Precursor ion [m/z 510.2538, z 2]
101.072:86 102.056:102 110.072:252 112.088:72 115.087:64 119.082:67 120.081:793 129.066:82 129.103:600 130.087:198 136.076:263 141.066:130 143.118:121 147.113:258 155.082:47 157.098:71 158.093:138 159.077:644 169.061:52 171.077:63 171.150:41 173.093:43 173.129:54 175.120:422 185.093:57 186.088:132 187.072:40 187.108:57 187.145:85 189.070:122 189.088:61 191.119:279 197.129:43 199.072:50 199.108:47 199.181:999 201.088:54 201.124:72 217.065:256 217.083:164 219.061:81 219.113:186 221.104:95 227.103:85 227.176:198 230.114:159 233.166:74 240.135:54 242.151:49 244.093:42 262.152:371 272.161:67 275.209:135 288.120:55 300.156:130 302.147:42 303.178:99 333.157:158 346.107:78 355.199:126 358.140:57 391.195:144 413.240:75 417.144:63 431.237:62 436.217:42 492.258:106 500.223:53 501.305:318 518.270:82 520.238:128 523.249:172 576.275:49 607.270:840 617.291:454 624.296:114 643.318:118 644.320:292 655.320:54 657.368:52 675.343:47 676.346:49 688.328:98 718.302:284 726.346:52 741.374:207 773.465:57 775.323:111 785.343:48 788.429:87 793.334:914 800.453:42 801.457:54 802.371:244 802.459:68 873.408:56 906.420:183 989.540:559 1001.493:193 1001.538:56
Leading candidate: LLE[+57.0215]SEESR
P(correct): 90%
Lower-ranked matches: -
Mass error: -0.1 ppm; Matched intensity: 29%; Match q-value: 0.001; Order not fixed by the main ion series: none
Fragment annotation: 102.056 imm(E) | 112.088 imm(R-17) | 158.093 y1-17 | 175.120 y1 | 199.181 a2 | 227.176 b2 | 262.152 y2 | 391.195 y3 | 413.240 b3 | 520.238 y4 | 607.270 y5 | 775.323 y6-18 | 793.334 y6 | 906.420 y7

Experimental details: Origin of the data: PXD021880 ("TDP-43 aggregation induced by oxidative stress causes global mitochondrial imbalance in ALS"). Sample organism: Mus musculus. Proteolysis was carried out with trypsin. The instrument used was Q Exactive HF. Peaks come from MaxQuant's processed lists, in which most multiply charged fragments are given as 1+.